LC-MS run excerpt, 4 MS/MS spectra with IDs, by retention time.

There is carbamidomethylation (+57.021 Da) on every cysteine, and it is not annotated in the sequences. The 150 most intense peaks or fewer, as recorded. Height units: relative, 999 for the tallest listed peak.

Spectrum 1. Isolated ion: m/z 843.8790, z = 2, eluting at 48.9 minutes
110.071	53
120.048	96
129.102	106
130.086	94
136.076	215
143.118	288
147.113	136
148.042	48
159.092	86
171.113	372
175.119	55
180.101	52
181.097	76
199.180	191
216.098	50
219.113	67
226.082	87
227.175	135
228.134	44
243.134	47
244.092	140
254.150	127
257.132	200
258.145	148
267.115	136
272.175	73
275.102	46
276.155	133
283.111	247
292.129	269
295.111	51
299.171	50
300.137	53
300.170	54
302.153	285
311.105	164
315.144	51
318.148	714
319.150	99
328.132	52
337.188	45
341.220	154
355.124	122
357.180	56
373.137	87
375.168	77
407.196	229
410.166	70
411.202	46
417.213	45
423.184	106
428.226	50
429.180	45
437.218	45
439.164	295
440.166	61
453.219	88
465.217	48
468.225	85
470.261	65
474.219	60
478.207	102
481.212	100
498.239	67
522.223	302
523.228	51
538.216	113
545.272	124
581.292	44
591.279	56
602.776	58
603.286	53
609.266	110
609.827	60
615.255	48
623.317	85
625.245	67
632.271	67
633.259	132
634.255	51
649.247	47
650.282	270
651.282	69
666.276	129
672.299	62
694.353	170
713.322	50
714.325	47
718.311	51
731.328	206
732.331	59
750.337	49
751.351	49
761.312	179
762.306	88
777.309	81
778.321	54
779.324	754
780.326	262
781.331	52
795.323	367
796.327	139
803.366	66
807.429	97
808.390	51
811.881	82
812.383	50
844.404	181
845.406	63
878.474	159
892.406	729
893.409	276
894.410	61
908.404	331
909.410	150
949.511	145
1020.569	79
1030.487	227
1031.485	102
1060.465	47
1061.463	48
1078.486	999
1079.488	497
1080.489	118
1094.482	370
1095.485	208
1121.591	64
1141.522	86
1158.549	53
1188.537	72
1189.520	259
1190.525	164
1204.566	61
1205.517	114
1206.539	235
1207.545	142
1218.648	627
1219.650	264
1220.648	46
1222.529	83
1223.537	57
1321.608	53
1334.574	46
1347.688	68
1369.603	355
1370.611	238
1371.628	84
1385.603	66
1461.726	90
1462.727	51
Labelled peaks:
m/z 1078.486: y8+
m/z 779.324: y6+
m/z 892.406: y7+
m/z 318.148: b3+
m/z 1079.488: y8+ M+1
m/z 171.113: b2+
m/z 1369.603: y10+
m/z 522.223: y4+
m/z 439.164: internal M[Oxidation]YQ
m/z 143.118: a2+
m/z 893.409: y7+ M+1
m/z 650.282: y5+
m/z 292.129: internal YQ
m/z 780.326: y6+ M+1
m/z 1189.520: y9-NH3+
m/z 283.111: internal M[Oxidation]Y-CO
m/z 1370.611: y10+ M+1
m/z 1206.539: y9+
m/z 407.196: y3+
m/z 136.076: immonium Y
m/z 761.312: y6-H2O+
m/z 311.105: internal M[Oxidation]Y
m/z 1190.525: y9-NH3+ M+1
m/z 258.145: y2-H2O+
m/z 1207.545: y9+ M+1
m/z 244.092: internal QD
m/z 147.113: y1+
m/z 276.155: y2+
m/z 633.259: y5-NH3+
m/z 254.150: b3-CH4SO+
m/z 545.272: b5-CH4SO+
m/z 355.124: internal EQD-H2O
m/z 1080.489: y8+ M+2
m/z 609.266: b5+
m/z 129.102: y1-H2O+
m/z 478.207: internal YQW
m/z 481.212: b4+
m/z 319.150: b3+ M+1
m/z 130.086: y1-NH3+
m/z 453.219: a4+
m/z 373.137: internal EQD
m/z 159.092: immonium W
m/z 811.881: parent-CH4SO++
m/z 272.175: internal WI-CO
m/z 1188.537: y9-H2O+
m/z 651.282: y5+ M+1
m/z 632.271: y5-H2O+
m/z 625.245: internal M[Oxidation]YQW
m/z 894.410: y7+ M+2
m/z 440.166: internal M[Oxidation]YQ M+1
m/z 300.170: internal WI
m/z 300.137: b3-H2O+
m/z 781.331: y6+ M+2
m/z 523.228: y4+ M+1
m/z 315.144: internal QW
m/z 216.098: internal QD-CO
m/z 428.226: internal QWI
m/z 812.383: parent-CH4SO++ M+1
m/z 1061.463: y8-NH3+
m/z 243.134: internal IE
m/z 417.213: b4-CH4SO+
Interpretation: GLM[Oxidation]YQWIEQDMEK
Estimated probability: 99%
Alternatives: -

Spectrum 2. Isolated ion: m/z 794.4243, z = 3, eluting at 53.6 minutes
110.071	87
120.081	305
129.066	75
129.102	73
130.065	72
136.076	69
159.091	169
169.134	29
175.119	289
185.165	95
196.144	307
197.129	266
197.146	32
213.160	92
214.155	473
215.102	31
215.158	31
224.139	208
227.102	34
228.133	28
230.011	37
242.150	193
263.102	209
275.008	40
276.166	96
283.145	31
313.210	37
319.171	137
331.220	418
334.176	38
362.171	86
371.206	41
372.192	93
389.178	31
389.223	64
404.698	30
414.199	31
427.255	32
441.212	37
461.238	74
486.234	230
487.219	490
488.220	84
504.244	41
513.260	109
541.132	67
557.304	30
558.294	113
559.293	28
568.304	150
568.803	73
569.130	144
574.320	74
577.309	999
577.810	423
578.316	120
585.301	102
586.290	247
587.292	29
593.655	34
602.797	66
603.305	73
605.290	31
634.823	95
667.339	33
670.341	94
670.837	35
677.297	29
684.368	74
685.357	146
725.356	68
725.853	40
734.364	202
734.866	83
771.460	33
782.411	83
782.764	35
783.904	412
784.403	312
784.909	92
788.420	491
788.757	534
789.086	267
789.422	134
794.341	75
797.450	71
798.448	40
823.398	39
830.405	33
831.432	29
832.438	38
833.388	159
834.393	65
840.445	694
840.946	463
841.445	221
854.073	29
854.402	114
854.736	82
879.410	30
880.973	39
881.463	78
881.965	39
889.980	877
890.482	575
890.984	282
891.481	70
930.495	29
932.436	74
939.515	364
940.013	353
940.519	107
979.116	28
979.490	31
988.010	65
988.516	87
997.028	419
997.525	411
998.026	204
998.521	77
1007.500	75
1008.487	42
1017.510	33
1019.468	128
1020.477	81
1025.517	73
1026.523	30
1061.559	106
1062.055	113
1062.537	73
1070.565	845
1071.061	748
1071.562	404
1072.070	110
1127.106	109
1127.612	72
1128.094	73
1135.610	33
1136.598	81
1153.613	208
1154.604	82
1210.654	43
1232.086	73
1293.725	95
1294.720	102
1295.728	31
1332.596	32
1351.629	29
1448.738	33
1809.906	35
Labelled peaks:
m/z 577.309: y9++
m/z 889.980: y15++
m/z 1070.565: y18++
m/z 1071.061: y18++ M+1
m/z 840.445: y14++
m/z 890.482: y15++ M+1
m/z 788.757: parent-H2O+++ M+1
m/z 788.420: parent-H2O+++
m/z 487.219: b4-NH3+
m/z 214.155: a2+
m/z 840.946: y14++ M+1
m/z 577.810: y9++ M+1
m/z 997.028: y17++
m/z 331.220: y2+
m/z 783.904: y13++
m/z 997.525: y17++ M+1
m/z 1071.562: y18++ M+2
m/z 939.515: y16++
m/z 940.013: y16++ M+1
m/z 784.403: y13++ M+1
m/z 120.081: immonium F
m/z 175.119: y1+
m/z 890.984: y15++ M+2
m/z 789.086: parent-H2O+++ M+2
m/z 586.290: b5-NH3+
m/z 486.234: b4-H2O+
m/z 841.445: y14++ M+2
m/z 263.102: internal FD
m/z 224.139: b2-H2O+
m/z 1153.613: y9+
m/z 998.026: y17++ M+2
m/z 734.364: y12++
m/z 242.150: b2+
m/z 568.304: y9-H2O++
m/z 685.357: b6-NH3+
m/z 789.422: parent-H2O+++ M+3
m/z 578.316: y9++ M+2
m/z 1062.055: y18-H2O++ M+1
m/z 1072.070: y18++ M+3
m/z 1127.106: y19++
m/z 513.260: y8++
m/z 940.519: y16++ M+2
m/z 1061.559: y18-H2O++
m/z 585.301: b5-H2O+
m/z 185.165: internal VI-CO
m/z 634.823: y10++
m/z 670.341: y11++
m/z 372.192: b3-NH3+
m/z 213.160: internal VI
m/z 784.909: y13++ M+2
m/z 988.516: y17-NH3++
m/z 362.171: internal FDV
m/z 488.220: b4-NH3+ M+1
m/z 734.866: y12++ M+1
m/z 881.463: y15-NH3++
m/z 998.521: y17++ M+3
m/z 1007.500: y8-H2O+
m/z 461.238: internal FDVV
m/z 684.368: b6-H2O+
m/z 1025.517: y8+
m/z 568.803: y9-H2O++ M+1
m/z 1127.612: y19++ M+1
m/z 797.450: b7-H2O+
m/z 891.481: y15++ M+3
m/z 1210.654: b11-H2O+
m/z 1008.487: y8-NH3+
m/z 371.206: b3-H2O+
m/z 504.244: b4+
m/z 798.448: b7-H2O+ M+1
m/z 881.965: y15-NH3++ M+1
m/z 880.973: y15-H2O++
m/z 313.210: y2-H2O+
m/z 670.837: y11++ M+1
m/z 1135.610: y9-H2O+
m/z 1017.510: b18-NH3++
m/z 427.255: internal DVVI
m/z 215.102: internal DV
m/z 414.199: internal VQAD
m/z 215.158: a2+ M+1
m/z 1026.523: y8+ M+1
m/z 587.292: b5-NH3+ M+1
m/z 228.133: internal VQ
Interpretation: QLFDVVIVQADKPSFFTDRR
Estimated probability: 99%
Alternatives: -

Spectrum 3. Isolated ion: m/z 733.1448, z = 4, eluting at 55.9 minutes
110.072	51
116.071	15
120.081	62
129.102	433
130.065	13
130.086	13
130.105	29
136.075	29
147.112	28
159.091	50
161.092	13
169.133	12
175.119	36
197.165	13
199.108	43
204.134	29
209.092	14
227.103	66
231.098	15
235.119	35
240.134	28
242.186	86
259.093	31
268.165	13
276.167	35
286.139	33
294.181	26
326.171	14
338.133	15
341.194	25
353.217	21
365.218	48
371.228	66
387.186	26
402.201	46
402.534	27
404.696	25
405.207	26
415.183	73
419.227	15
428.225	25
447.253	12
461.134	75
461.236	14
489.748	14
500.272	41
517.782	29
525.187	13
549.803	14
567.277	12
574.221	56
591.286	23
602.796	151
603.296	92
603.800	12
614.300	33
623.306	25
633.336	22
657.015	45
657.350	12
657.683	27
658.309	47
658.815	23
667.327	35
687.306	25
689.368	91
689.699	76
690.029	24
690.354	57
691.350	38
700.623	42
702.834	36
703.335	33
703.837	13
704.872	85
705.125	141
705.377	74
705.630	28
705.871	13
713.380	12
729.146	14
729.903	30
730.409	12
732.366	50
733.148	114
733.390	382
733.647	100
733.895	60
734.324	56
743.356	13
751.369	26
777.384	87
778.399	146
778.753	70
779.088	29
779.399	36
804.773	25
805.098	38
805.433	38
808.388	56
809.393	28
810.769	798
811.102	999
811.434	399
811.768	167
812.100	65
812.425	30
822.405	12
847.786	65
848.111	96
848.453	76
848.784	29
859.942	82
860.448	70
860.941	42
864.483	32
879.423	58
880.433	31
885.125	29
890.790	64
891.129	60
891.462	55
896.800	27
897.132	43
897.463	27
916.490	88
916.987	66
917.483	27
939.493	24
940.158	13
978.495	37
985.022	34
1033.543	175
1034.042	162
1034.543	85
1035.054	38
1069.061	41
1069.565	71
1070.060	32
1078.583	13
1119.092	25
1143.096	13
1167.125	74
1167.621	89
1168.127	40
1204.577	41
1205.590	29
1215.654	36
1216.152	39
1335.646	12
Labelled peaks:
m/z 811.102: y23+++ M+1
m/z 810.769: y23+++
m/z 129.102: y1-H2O+
m/z 811.434: y23+++ M+2
m/z 1033.543: y19++
m/z 811.768: y23+++ M+3
m/z 1034.042: y19++ M+1
m/z 705.125: y26++++ M+1
m/z 733.148: parent++++
m/z 689.368: y19+++
m/z 1167.621: y22++ M+1
m/z 916.490: y17++
m/z 242.186: b2+
m/z 1034.543: y19++ M+2
m/z 704.872: y26++++
m/z 859.942: y16++
m/z 689.699: y19+++ M+1
m/z 1167.125: y22++
m/z 705.377: y26++++ M+2
m/z 1069.565: y20++ M+1
m/z 860.448: y16++ M+1
m/z 371.228: b3+
m/z 916.987: y17++ M+1
m/z 110.072: immonium H
m/z 365.218: internal PPVA
m/z 402.201: y4-NH3+
m/z 657.015: y18+++
m/z 897.132: y25+++ M+1
m/z 500.272: b4+
m/z 1069.061: y20++
m/z 1168.127: y22++ M+2
m/z 1216.152: y23++ M+1
m/z 1035.054: y19++ M+3
m/z 1215.654: y23++
m/z 985.022: y18++
m/z 864.483: b8+
m/z 1070.060: y20++ M+2
m/z 729.903: y14++
m/z 130.105: y1-H2O+ M+1
m/z 147.112: y1+
m/z 705.630: y26++++ M+3
m/z 896.800: y25+++
m/z 897.463: y25+++ M+2
m/z 917.483: y17++ M+2
m/z 657.683: y18+++ M+2
m/z 387.186: internal KEE
m/z 294.181: internal PPV
m/z 690.029: y19+++ M+2
m/z 939.493: y26+++
m/z 353.217: b3-H2O+
m/z 419.227: y4+
m/z 549.803: b10++
m/z 268.165: internal PVA
m/z 130.086: y1-NH3+
m/z 657.350: y18+++ M+1
m/z 730.409: y14++ M+1
Interpretation: IKEEPPVAPHLMEQLARLVSSGQGSQK
Estimated probability: 99%
Alternatives: -

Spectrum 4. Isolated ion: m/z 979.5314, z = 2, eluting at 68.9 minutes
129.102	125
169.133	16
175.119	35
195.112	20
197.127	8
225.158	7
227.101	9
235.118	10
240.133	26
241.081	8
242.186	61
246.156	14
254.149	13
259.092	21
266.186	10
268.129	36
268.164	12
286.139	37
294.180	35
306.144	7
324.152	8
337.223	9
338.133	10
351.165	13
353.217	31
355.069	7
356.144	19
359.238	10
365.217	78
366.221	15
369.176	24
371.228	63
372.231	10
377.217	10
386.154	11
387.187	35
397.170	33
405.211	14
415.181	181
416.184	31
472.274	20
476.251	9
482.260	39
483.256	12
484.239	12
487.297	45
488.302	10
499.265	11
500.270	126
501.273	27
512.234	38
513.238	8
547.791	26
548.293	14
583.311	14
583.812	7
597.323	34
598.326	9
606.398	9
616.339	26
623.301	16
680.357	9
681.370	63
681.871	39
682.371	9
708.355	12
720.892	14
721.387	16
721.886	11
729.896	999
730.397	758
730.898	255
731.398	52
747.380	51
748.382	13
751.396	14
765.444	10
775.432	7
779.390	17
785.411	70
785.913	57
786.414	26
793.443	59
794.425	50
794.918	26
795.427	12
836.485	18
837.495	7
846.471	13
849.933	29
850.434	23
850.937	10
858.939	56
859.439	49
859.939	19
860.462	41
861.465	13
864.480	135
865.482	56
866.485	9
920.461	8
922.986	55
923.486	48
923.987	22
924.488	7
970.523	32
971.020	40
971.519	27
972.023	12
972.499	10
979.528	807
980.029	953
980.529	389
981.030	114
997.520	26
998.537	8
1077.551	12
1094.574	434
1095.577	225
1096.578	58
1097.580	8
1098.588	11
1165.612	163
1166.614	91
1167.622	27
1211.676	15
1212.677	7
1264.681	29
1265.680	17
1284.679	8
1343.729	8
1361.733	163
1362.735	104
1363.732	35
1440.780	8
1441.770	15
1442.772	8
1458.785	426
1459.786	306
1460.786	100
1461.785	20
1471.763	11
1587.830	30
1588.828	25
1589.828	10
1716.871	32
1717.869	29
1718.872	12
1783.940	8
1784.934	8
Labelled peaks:
m/z 729.896: y13++
m/z 980.029: parent++ M+1
m/z 979.528: parent++
m/z 730.397: y13++ M+1
m/z 1094.574: y9+
m/z 1458.785: y13+
m/z 980.529: parent++ M+2
m/z 1459.786: y13+ M+1
m/z 730.898: y13++ M+2
m/z 1095.577: y9+ M+1
m/z 1165.612: y10+
m/z 1361.733: y12+
m/z 864.480: b8+
m/z 500.270: b4+
m/z 981.030: parent++ M+3
m/z 1362.735: y12+ M+1
m/z 1460.786: y13+ M+2
m/z 1166.614: y10+ M+1
m/z 365.217: internal PPVA
m/z 785.411: y14-H2O++
m/z 681.370: y12++
m/z 371.228: b3+
m/z 242.186: b2+
m/z 793.443: b7+
m/z 1096.578: y9+ M+2
m/z 785.913: y14-H2O++ M+1
m/z 865.482: b8+ M+1
m/z 858.939: y15++
m/z 922.986: y16++
m/z 731.398: y13++ M+3
m/z 747.380: y6+
m/z 859.439: y15++ M+1
m/z 923.486: y16++ M+1
m/z 487.297: y4+
m/z 860.462: y7+
m/z 971.020: parent-H2O++ M+1
m/z 681.871: y12++ M+1
m/z 482.260: b4-H2O+
m/z 294.180: internal PPV
m/z 387.187: internal KEE
m/z 1363.732: y12+ M+2
m/z 175.119: y1+
m/z 597.323: b5+
m/z 970.523: parent-H2O++
m/z 1716.871: y15+
m/z 353.217: b3-H2O+
m/z 1587.830: y14+
m/z 849.933: y15-H2O++
m/z 1264.681: y11+
m/z 1717.869: y15+ M+1
m/z 501.273: b4+ M+1
m/z 1167.622: y10+ M+2
m/z 971.519: parent-H2O++ M+2
m/z 786.414: y14-H2O++ M+2
m/z 547.791: y9++
m/z 997.520: y8+
m/z 616.339: y5+
m/z 1588.828: y14+ M+1
m/z 369.176: internal KEE-H2O
m/z 850.434: y15-H2O++ M+1
m/z 923.987: y16++ M+2
m/z 259.092: internal EE
m/z 472.274: a4+
m/z 1461.785: y13+ M+3
m/z 195.112: internal PP
m/z 356.144: internal EEP
m/z 859.939: y15++ M+2
m/z 836.485: a8+
m/z 1265.680: y11+ M+1
m/z 721.387: y13-NH3++
m/z 169.133: internal PV-CO
m/z 1441.770: y13-NH3+
m/z 1211.676: b11+
m/z 366.221: internal PPVA M+1
m/z 720.892: y13-H2O++
m/z 583.311: y10++
m/z 246.156: y2+
m/z 548.293: y9++ M+1
m/z 861.465: y7+ M+1
m/z 846.471: b8-H2O+
m/z 748.382: y6+ M+1
m/z 484.239: internal KEEP
m/z 1077.551: y9-NH3+
m/z 972.023: parent-H2O++ M+3
m/z 268.164: internal PVA
m/z 1718.872: y15+ M+2
m/z 1471.763: b13+
m/z 1098.588: b10+
m/z 499.265: y8++
m/z 721.886: y13-NH3++ M+1
m/z 359.238: y3+
m/z 488.302: y4+ M+1
m/z 338.133: internal EEP-H2O
m/z 235.118: internal PH
m/z 1589.828: y14+ M+2
m/z 372.231: b3+ M+1
m/z 765.444: a7+
m/z 850.937: y15-H2O++ M+2
m/z 682.371: y12++ M+2
m/z 227.101: internal EP
m/z 866.485: b8+ M+2
m/z 598.326: b5+ M+1
m/z 197.127: internal PV
m/z 1097.580: y9+ M+3
m/z 1783.940: b16+
m/z 241.081: internal EE-H2O
m/z 1343.729: y12-H2O+
m/z 1440.780: y13-H2O+
m/z 324.152: internal EPP
m/z 1784.934: b16+ M+1
m/z 1442.772: y13-NH3+ M+1
m/z 924.488: y16++ M+3
m/z 306.144: internal EPP-H2O
m/z 583.812: y10++ M+1
m/z 837.495: a8+ M+1
m/z 775.432: b7-H2O+
m/z 1212.677: b11+ M+1
m/z 225.158: b2-NH3+
Interpretation: IKEEPPVAPHLMEQLAR
Estimated probability: 99%
Alternatives: -

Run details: Material from Homo sapiens was analysed. Proteins were proteolysed with trypsin. Fragmentation method: HCD.